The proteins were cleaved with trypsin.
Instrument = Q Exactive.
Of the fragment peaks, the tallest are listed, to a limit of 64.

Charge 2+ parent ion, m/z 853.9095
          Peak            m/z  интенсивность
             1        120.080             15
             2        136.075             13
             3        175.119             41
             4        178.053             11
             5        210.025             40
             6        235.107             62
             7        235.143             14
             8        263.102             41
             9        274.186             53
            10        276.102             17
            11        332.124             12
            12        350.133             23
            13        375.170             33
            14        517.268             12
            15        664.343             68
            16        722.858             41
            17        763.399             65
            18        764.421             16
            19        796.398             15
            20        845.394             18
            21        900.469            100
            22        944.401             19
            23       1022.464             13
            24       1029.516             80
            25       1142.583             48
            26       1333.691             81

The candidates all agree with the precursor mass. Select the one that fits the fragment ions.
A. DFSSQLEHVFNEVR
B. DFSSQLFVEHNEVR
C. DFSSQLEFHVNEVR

A (DFSSQLEHVFNEVR).

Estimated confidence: very strong, 99%
Assigned peaks:
ion	m/z
Imm-F	120.080
y1	175.119
a2	235.107
b2	263.102
y2	274.186
b3-H2O	332.124
b3	350.133
y4	517.268
y5	664.343
y12++	722.858
y6	763.399
y13++	796.398
precursor-NH3++	845.394
y7	900.469
b8	944.401
y8	1029.516
y9	1142.583